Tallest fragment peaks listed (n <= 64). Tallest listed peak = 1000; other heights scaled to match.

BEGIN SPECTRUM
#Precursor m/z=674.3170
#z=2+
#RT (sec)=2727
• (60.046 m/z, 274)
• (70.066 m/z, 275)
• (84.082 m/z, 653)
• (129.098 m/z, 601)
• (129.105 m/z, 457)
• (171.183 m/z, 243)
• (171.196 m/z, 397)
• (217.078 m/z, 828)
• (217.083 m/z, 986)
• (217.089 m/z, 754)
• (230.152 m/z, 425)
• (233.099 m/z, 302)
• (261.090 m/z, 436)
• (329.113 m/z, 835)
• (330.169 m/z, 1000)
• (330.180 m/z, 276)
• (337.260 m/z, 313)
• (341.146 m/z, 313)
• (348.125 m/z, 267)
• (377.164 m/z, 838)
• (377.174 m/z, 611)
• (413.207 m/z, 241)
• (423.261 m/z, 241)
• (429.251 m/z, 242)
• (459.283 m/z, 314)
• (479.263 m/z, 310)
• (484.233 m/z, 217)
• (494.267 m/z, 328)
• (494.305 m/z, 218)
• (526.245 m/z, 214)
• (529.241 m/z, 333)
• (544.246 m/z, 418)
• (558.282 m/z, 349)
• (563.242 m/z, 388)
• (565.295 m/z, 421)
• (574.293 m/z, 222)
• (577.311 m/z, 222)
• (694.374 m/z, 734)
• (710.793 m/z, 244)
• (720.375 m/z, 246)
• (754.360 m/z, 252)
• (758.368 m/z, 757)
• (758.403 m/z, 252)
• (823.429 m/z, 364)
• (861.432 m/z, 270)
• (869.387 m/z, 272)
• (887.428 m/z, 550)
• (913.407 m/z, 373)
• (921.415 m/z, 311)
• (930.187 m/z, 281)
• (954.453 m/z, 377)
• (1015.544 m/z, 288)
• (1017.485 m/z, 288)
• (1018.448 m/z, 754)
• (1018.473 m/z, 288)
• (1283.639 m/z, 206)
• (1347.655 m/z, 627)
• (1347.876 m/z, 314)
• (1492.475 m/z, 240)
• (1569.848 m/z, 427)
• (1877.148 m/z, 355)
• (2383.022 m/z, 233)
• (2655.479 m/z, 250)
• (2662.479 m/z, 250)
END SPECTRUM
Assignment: SEIMESLTKM[+15.9949]Y
Certainty: confident, 99%
Mods: oxidation on M10; Chemical formula: C57H94N12O21S2; Monoisotopic mass: 1346.6098 Da; Precursor error: +7.2 ppm; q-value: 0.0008; Taxon: Homo sapiens; Residues whose order the peaks leave open: S1-E2, S6-K9, M10-Y11
Fragment ions: {"84.082": "immonium K-NH3", "217.083": "b2", "329.113": "y2", "330.169": "b3", "694.374": "y6-CH4SO", "758.368": "y6", "887.428": "y7", "954.453": "y8-CH4SO", "1018.448": "y8"}

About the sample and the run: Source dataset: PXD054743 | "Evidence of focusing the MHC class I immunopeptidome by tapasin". The material is from Homo sapiens. Sample details: strain: LCL 721.220; material: B-lymphoblast cell line; genotype: HLA-B*44:02 with tapasin; extract: MHC class I immunoaffinity purified peptides, acid eluted; fraction: 7. The experiment did not involve protease digestion of the sample. What were the spectra measured on? TripleTOF 5600.